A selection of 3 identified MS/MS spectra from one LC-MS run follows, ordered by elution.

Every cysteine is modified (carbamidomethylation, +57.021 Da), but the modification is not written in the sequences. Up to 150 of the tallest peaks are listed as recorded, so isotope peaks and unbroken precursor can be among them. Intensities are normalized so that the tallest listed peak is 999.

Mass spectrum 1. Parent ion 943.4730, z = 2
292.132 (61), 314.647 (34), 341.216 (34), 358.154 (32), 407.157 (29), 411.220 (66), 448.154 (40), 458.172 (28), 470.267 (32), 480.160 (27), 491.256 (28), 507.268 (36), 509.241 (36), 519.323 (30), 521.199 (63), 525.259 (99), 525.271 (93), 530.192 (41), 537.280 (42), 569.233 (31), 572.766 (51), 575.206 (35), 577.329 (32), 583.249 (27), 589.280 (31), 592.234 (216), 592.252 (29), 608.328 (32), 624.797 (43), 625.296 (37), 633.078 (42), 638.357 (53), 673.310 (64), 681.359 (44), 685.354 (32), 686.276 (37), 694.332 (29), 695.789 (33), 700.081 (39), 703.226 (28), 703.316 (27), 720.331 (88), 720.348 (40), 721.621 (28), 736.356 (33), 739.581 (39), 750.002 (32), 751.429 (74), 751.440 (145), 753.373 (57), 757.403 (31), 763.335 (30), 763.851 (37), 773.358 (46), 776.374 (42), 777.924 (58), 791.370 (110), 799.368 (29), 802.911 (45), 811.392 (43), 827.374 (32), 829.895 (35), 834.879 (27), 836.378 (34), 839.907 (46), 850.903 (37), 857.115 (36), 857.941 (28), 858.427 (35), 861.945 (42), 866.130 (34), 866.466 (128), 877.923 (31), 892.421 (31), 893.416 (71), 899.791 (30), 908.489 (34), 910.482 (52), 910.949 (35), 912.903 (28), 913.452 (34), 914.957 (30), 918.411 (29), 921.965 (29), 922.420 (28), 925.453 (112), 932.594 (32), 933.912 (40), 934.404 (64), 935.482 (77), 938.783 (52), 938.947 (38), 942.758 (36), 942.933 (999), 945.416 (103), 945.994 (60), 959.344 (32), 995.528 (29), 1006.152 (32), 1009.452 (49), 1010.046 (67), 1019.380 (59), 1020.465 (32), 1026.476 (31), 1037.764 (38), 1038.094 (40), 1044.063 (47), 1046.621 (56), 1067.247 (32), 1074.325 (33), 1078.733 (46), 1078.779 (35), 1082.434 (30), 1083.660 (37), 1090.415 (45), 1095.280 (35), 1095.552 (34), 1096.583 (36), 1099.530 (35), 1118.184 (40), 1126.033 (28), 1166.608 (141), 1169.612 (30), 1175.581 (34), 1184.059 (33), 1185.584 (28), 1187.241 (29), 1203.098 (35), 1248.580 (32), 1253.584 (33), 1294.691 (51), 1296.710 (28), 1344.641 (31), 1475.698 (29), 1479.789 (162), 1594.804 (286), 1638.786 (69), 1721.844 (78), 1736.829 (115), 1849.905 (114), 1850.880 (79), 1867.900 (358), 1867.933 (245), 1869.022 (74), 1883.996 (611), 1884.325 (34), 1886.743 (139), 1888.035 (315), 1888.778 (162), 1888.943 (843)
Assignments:
292.13	b2
407.16	b3
411.22	y3
521.20	b4
525.27	y4
575.21	b5-NH3
592.23	b5
624.80	b11^2
625.30	b11^2 isotope
638.36	y5
703.32	b6-NH3
720.33	b6
751.44	y6
773.36	b7-H2O
791.37	b7
811.39	b14-NH3^2
861.95	y15^2
866.47	y7
892.42	b8
1020.47	b9
1095.55	y9
1166.61	y10
1248.58	b11
1294.69	y11
1344.64	b12-NH3
1475.70	b13
1479.79	y13
1594.80	y14
1638.79	b14
1721.84	b15-H2O
Likeliest peptide: YQDNAKATQDLINYTK [99%]
Molecular formula: C82H128N22O29
Monoisotopic mass: 1884.9218 Da
Backbone bonds with an ion: 14 of 15
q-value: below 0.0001

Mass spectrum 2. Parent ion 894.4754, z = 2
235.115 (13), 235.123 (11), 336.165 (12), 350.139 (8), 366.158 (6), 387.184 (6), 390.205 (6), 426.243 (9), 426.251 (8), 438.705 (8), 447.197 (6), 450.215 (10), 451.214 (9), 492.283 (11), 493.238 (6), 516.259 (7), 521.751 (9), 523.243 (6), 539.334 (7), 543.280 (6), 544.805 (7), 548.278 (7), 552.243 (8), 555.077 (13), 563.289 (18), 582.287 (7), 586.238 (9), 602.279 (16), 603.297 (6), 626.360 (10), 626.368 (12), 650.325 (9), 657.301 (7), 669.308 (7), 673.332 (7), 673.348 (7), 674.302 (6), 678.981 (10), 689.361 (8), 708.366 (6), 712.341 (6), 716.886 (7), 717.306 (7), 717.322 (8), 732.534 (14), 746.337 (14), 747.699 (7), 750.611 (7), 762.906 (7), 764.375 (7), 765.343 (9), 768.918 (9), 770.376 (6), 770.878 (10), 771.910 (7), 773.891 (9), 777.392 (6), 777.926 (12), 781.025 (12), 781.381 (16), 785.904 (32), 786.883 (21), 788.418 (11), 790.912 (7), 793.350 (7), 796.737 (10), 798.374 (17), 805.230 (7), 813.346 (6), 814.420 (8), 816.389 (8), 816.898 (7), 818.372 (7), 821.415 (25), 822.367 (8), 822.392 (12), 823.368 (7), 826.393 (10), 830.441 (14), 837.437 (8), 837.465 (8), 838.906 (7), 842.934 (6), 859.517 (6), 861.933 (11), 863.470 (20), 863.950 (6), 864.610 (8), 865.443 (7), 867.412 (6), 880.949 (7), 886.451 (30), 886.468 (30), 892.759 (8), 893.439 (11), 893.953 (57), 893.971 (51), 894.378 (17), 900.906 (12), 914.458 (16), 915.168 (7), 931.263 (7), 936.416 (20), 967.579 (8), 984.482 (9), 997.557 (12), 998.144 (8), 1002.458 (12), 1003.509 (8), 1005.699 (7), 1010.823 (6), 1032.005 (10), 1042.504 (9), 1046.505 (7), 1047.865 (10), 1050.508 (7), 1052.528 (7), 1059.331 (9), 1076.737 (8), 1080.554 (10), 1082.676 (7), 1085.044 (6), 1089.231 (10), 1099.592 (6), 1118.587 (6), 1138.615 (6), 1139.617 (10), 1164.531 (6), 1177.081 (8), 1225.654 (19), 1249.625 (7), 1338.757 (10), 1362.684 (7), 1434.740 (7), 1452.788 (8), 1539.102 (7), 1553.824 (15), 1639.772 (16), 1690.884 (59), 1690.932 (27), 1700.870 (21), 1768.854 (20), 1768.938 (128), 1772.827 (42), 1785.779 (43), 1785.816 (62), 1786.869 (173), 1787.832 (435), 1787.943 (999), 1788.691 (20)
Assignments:
235.12	b2
336.17	b3
426.24	y4
450.22	b4
539.33	y5
563.29	b5
626.36	y6
650.33	b6
673.33	b13-NH3^2
708.37	b14-H2O^2
768.92	y15-NH3^2
777.39	b15-NH3^2
785.90	b15^2
821.42	b16^2
822.37	b8
823.37	b8 isotope
837.44	y16-NH3^2
936.42	b9
1138.62	y11
1225.65	y12
1249.63	b12
1338.76	y13
1362.68	b13
1434.74	y14-H2O
1452.79	y14
1553.82	y15
1690.88	y16
1787.94	precursor
Likeliest peptide: PHTNISGDNIISLAHAK [90%]
Molecular formula: C77H126N24O25
Monoisotopic mass: 1786.9326 Da
Backbone bonds with an ion: 13 of 16
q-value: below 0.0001

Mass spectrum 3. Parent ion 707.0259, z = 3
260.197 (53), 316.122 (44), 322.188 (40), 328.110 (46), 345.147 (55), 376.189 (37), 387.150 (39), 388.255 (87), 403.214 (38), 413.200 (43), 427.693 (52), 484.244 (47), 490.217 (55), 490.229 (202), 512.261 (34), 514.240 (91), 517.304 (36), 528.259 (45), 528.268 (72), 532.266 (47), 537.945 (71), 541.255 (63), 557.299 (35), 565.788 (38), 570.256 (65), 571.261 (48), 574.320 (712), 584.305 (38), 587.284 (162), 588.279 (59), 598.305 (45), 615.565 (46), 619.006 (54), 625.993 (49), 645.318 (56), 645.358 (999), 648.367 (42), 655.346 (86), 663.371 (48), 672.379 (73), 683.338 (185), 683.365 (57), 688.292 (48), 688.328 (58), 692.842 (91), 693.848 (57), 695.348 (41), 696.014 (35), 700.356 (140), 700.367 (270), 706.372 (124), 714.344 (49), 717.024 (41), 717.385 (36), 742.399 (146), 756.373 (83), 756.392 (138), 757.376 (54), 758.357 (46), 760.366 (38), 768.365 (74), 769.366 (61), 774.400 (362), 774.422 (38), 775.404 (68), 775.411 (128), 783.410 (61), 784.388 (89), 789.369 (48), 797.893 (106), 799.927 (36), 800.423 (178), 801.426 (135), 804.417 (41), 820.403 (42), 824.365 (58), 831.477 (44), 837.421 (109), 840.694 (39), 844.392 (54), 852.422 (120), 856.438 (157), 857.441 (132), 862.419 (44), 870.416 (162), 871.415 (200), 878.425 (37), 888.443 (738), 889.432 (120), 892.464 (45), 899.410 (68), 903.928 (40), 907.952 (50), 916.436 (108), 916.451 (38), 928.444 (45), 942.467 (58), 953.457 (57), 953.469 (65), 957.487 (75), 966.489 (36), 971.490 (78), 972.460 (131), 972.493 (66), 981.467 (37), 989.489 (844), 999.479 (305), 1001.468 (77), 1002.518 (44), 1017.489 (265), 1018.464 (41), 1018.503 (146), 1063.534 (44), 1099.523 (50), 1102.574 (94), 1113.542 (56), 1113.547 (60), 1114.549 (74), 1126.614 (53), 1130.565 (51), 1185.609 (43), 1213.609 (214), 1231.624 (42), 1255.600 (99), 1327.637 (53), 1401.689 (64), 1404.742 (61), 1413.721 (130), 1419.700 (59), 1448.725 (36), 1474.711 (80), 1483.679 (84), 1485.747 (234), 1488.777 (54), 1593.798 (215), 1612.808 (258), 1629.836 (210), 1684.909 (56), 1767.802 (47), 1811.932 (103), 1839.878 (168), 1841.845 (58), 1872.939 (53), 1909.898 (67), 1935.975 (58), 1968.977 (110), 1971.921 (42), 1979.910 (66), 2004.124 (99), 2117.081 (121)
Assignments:
260.20	y2
376.19	b3
387.15	internal EAGE
388.26	y3
490.23	b4
528.27	internal PITDT
557.30	y5-NH3
570.26	b5-NH3
571.26	b5-NH3 isotope
574.32	y5
587.28	b5
645.36	y6
683.34	b6-NH3
700.37	b6
756.39	y7-H2O
774.40	y7
775.40	y7 isotope
783.41	b7-H2O
784.39	b7-NH3
871.42	y8-NH3
888.44	y8
899.41	b8-NH3
916.44	b8
972.46	y9-NH3
989.49	y9
999.48	b9-H2O
1017.49	b9
1102.57	y10
1113.55	b10-NH3
1114.55	b10-NH3 isotope
1130.57	b10
1185.61	y11-H2O
1213.61	b11-H2O
1231.62	b11
1401.69	y13-H2O
1419.70	y13
1474.71	b13
1612.81	y15-NH3
1629.84	y15
1841.85	b17-H2O
1872.94	y17-H2O
Likeliest peptide: LDFNPITDTLTNEAGEQIK [99%]
Molecular formula: C92H147N23O34
Monoisotopic mass: 2118.0481 Da
Backbone bonds with an ion: 13 of 18
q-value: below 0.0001

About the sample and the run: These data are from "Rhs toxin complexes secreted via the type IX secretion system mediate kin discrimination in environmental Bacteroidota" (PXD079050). The specimen is from Chryseobacterium nematophagum. Conditions of this sample: material: culture supernatant (secreted proteins); time: overnight culture; extract: TCA precipitation. Proteins were subjected to digestion with trypsin. Which instrument? timsTOF HT.